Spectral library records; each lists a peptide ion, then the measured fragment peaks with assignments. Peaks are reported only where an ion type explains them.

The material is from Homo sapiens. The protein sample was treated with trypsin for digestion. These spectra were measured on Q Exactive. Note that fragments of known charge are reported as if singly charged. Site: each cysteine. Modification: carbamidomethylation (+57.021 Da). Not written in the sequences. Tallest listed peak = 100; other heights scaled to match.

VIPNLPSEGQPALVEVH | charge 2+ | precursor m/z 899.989
156.078 : 49 <y1>
185.166 : 17 <a2>
213.161 : 9 <b2>
255.147 : 16 <y2>
282.182 : 10 <int(PAL)>
297.158 : 9 <int(QPA)>
325.190 : 75 <int(IPN)>
384.190 : 12 <y3>
406.248 : 10 <b4-H2O>
424.259 : 12 <b4>
499.218 : 25 <int(PSEGQ)>
510.296 : 21 <int(PALVE)>
609.370 : 14 <int(PALVEV)>
764.436 : 52 <y7>
949.516 : 12 <y9>
1165.593 : 11 <y11>
1244.640 : 9 <y12-H2O>
1262.648 : 100 <y12>
Confidence in the match: almost certain

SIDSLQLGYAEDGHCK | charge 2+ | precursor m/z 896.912
129.103 : 20 <y1-H2O>
130.087 : 6 <y1-NH3>
136.077 : 25 <Imm-Y>
147.114 : 18 <y1>
173.130 : 73 <a2>
201.125 : 49 <b2>
203.068 : 14 <int(DS)>
242.152 : 13 <int(LQ)>
298.142 : 22 <b3-H2O>
307.145 : 21 <y2>
316.153 : 32 <b3>
329.184 : 10 <int(SLQ)>
385.177 : 28 <b4-H2O>
403.187 : 21 <b4>
444.207 : 32 <y3>
498.258 : 9 <b5-H2O>
501.228 : 45 <y4>
616.250 : 21 <y5>
745.300 : 12 <y6>
816.336 : 33 <y7>
979.394 : 13 <y8>
1018.411 : 9 <y9-H2O>
1036.422 : 100 <y9>
1149.504 : 57 <y10>
1260.546 : 38 <y11-NH3>
1277.569 : 13 <y11>
Confidence in the match: almost certain